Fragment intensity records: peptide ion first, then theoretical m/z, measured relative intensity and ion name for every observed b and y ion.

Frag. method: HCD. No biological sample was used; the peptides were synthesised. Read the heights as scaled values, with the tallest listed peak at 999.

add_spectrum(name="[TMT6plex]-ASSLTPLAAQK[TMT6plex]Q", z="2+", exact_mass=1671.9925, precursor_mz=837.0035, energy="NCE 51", mz=[147.0764, 301.2073, 388.2393, 475.2714, 504.3343, 588.3555, 632.3929, 643.3875, 689.4031, 703.4300, 774.4671, 786.4559, 899.5400], intensity=[40, 569, 599, 999, 130, 380, 40, 20, 260, 40, 30, 20, 30], label=["y1", "b1", "b2", "b3", "y2", "b4", "y3", "y10++", "b5", "y4", "y5", "b6", "b7"])

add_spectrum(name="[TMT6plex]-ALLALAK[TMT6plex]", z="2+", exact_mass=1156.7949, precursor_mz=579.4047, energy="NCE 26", mz=[301.2073, 376.2757, 414.2914, 447.3128, 527.3754, 560.3969, 598.4125, 631.4340, 711.4966, 744.5181, 782.5338, 857.6022], intensity=[709, 470, 609, 909, 939, 709, 569, 999, 519, 749, 500, 619], label=["b1", "y1", "b2", "y2", "b3", "y3", "b4", "y4", "b5", "y5", "b6", "y6"])

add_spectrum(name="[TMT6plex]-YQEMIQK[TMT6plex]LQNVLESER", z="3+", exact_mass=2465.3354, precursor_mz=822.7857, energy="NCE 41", mz=[175.1190, 304.1616, 391.1936, 393.2336, 520.2361, 521.2921, 633.3203, 650.3347, 690.3915, 722.9197, 732.3887, 746.9335, 781.3752, 786.9490, 810.9628, 846.4316, 867.9843, 894.4592, 909.0112, 917.5185, 973.5325, 974.0605, 974.4902, 1022.5178, 1038.5818, 1087.5742, 1146.6191], intensity=[999, 90, 519, 519, 140, 370, 260, 819, 569, 90, 160, 220, 679, 90, 220, 240, 460, 300, 150, 90, 60, 70, 240, 220, 60, 250, 110], label=["y1", "y2", "y3", "b1", "y4", "b2", "y5", "b3", "b7++", "y10++", "y6", "b8++", "b4", "y11++", "b9++", "y7", "b10++", "b5", "y13++", "b11++", "y14++", "b12++", "y8", "b6", "b13++", "y9", "b15++"])

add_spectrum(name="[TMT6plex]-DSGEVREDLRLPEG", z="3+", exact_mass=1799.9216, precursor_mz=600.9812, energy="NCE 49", mz=[205.0819, 302.1347, 345.1971, 415.2187, 432.2292, 437.2350, 489.2506, 501.7563, 559.2698, 571.3198, 592.3251, 615.8118, 618.2932, 684.4039, 717.3616, 728.8732, 799.4308, 928.4734, 1230.6163], intensity=[110, 899, 689, 70, 380, 150, 739, 40, 859, 70, 60, 130, 999, 460, 140, 50, 60, 70, 20], label=["y2", "y3", "b1", "y4", "b2", "b6++", "b3", "b7++", "b8++", "y5", "y10++", "b9++", "b4", "y6", "b5", "y13++", "y7", "y8", "b9"])

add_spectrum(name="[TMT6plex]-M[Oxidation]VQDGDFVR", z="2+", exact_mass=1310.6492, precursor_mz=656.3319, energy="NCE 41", mz=[175.1190, 274.1874, 377.2056, 421.2558, 476.2740, 536.2827, 593.3042, 604.3326, 708.3311, 719.3596, 776.3810, 836.3897, 891.4080, 935.4581, 1137.5448], intensity=[999, 80, 80, 839, 40, 20, 789, 20, 70, 10, 20, 80, 70, 140, 10], label=["y1", "y2", "b1", "y3", "b2", "y4", "y5", "b3", "y6", "b4", "b5", "y7", "b6", "y8", "b8"])

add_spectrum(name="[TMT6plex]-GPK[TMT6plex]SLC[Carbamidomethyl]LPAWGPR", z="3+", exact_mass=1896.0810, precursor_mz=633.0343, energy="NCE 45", mz=[175.1190, 272.1717, 287.1917, 329.1932, 342.1848, 371.2548, 384.2444, 414.7708, 471.3128, 515.2725, 551.3282, 586.3096, 607.8702, 656.3966, 683.3624, 691.9152, 741.5023, 796.4464, 805.9556, 828.5344, 941.6184, 956.4771, 1069.5612, 1101.6490, 1156.5931, 1214.7332], intensity=[370, 130, 270, 190, 10, 120, 30, 320, 390, 200, 999, 130, 360, 60, 639, 60, 40, 180, 70, 70, 80, 220, 150, 80, 240, 40], label=["y1", "y2", "b1", "y3", "y6++", "b3++", "b2", "b4++", "b5++", "y4", "b6++", "y5", "b7++", "b8++", "y6", "b9++", "b3", "y7", "y12++", "b4", "b5", "y8", "y9", "b6", "y10", "b7"])

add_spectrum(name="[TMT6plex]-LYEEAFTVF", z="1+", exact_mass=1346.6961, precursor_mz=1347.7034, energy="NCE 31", mz=[343.2543, 506.3176, 635.3602, 764.4028, 835.4399, 982.5083, 1083.5560, 1182.6244], intensity=[280, 220, 360, 819, 999, 779, 699, 230], label=["b1", "b2", "b3", "b4", "b5", "b6", "b7", "b8"])

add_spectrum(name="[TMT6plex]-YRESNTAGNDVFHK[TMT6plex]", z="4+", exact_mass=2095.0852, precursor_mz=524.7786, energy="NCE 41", mz=[257.1710, 330.7052, 339.6923, 376.2757, 393.2336, 440.2297, 490.7536, 513.3347, 523.2850, 526.2722, 554.7828, 609.3275, 611.8043, 660.4031, 669.3178, 678.3773, 718.8520, 759.4715, 765.4092, 792.3862, 879.4522, 980.4999, 1051.5370, 1337.6283], intensity=[350, 50, 20, 689, 10, 40, 110, 350, 10, 110, 180, 30, 250, 130, 999, 10, 40, 10, 10, 10, 10, 10, 10, 60], label=["y2++", "y3++", "b3++", "y1", "b1", "b5++", "b6++", "y2", "y7++", "b7++", "b8++", "y9++", "b9++", "y3", "b10++", "b3", "b11++", "y4", "b4", "b12++", "b5", "b6", "b7", "b10"])

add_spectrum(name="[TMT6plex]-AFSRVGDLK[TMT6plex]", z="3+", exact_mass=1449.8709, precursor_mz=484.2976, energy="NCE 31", mz=[245.1835, 301.2073, 346.2081, 376.2757, 380.7419, 395.7423, 424.2530, 448.2757, 481.7665, 489.3598, 502.3085, 535.3077, 538.3085, 575.8427, 604.3867, 661.4082, 760.4766, 962.5257], intensity=[20, 50, 140, 230, 10, 10, 20, 80, 999, 589, 20, 50, 30, 60, 80, 220, 100, 20], label=["y2++", "b1", "b4++", "y1", "y5++", "b5++", "b6++", "b2", "b7++", "y2", "y7++", "b3", "b8++", "y8++", "y3", "y4", "y5", "b7"])